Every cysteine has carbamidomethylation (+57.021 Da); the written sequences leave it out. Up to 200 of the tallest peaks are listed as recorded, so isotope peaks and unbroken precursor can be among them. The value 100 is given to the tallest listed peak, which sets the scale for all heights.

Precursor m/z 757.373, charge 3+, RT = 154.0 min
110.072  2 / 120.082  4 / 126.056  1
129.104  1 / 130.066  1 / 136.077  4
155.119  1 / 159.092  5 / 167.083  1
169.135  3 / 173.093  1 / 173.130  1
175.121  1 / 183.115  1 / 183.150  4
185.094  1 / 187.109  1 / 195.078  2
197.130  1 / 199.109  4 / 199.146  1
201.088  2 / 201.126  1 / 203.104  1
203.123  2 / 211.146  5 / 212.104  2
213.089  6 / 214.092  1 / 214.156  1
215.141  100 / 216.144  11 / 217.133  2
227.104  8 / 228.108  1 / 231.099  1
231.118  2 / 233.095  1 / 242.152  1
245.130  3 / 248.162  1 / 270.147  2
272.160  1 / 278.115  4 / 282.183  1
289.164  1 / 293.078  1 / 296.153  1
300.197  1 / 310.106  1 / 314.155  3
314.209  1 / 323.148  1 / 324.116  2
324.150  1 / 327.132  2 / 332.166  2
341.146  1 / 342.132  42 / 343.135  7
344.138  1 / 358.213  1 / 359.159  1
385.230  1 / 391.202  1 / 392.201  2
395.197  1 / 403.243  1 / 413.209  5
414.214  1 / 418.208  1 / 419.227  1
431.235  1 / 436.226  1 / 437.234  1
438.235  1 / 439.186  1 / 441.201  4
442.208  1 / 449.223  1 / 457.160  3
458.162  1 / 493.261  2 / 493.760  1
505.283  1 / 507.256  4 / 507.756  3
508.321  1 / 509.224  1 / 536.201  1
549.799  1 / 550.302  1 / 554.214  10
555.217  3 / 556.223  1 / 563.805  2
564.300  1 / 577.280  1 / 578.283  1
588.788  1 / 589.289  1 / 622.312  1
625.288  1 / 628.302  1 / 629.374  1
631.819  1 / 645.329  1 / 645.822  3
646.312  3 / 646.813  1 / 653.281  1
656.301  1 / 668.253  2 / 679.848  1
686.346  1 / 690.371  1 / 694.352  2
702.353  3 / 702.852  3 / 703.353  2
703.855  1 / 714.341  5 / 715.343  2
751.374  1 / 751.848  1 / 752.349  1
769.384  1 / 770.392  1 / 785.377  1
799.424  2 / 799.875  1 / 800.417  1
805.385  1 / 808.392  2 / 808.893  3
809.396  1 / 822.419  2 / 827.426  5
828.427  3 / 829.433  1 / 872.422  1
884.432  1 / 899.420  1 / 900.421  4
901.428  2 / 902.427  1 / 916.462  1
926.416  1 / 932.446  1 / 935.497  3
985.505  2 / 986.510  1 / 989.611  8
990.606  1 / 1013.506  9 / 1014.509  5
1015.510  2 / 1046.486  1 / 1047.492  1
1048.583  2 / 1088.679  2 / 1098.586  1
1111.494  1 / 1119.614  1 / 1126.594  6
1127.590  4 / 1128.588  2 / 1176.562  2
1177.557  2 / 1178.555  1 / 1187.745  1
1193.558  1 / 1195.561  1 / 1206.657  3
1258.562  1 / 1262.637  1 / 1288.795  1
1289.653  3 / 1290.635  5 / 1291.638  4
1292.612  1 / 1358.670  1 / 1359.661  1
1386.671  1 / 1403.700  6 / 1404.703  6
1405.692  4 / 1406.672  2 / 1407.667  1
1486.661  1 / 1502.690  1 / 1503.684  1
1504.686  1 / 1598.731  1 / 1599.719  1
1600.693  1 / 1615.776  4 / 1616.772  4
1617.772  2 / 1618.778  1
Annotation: 110.072 imm(H), 120.082 imm(F), 136.077 imm(Y), 159.092 imm(W), 183.150 a2, 185.094 internal PD-CO, 197.130 y2-H2O, 199.109 internal PE-CO, 211.146 b2, 212.104 internal NP, 213.089 internal PD, 214.092 internal PD M+1, 215.141 y2, 216.144 y2 M+1, 217.133 internal PF-CO, 227.104 internal PE, 228.108 internal PE M+1, 245.130 internal PF, 278.115 internal YN, 296.153 internal HW-CO, 314.209 y3, 323.148 internal GQH, 324.150 internal HW, 327.132 internal NPD, 342.132 internal DPE, 343.135 internal DPE M+1, 344.138 internal DPE M+2, 358.213 b3, 391.202 internal IYN, 392.201 internal PFF, 437.234 internal HWI, 439.186 internal PDPE, 441.201 internal PEDV, 442.208 internal PEDV M+1, 449.223 internal PFFG, 457.160 internal DPED, 458.162 internal DPED M+1, 505.283 b4, 507.256 b8 2+, 507.756 b8 2+ M+1, 554.214 internal PDPED, 555.217 internal PDPED M+1, 556.223 internal PDPED M+2, 577.280 internal WIYN, 578.283 internal WIYN M+1, 645.329 b10 2+, 653.281 internal PDPEDV, 690.371 b6, 702.353 b11 2+, 702.852 b11 2+ M+1, 703.353 b11 2+ M+2, 703.855 b11 2+ M+3, 714.341 internal PFFGQH, 715.343 internal PFFGQH M+1, 751.374 p-H2O 3+, 799.424 a7, 799.875 b13-NH3 2+, 808.392 b13 2+, 808.893 b13 2+ M+1, 809.396 b13 2+ M+2, 827.426 b7, 828.427 b7 M+1, 829.433 b7 M+2, 985.505 a8, 986.510 a8 M+1, 1013.506 b8, 1014.509 b8 M+1, 1015.510 b8 M+2, 1126.594 b9, 1127.590 b9 M+1, 1128.588 b9 M+2, 1289.653 b10, 1386.671 b11-NH3, 1403.700 b11, 1404.703 b11 M+1, 1615.776 b13, 1616.772 b13 M+1, 1617.772 b13 M+2, 1618.778 b13 M+3
Match: IPFFGQHWIYNPDPEDVPV
Estimated probability: 0.99
PTMs: none
Monoisotopic mass: 2269.0844 Da
Explained intensity: 69%
Backbone bonds with an ion: 12 of 18
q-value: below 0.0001
Protein: Cytochrome b-c1 complex subunit 10, mitochondrial (QCR10, A0A1D8PDP8)

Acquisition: Taxon: Candida albicans. Peptides were produced with trypsin as the protease. Acquisition details: instrument LTQ Orbitrap Elite, fragmentation HCD.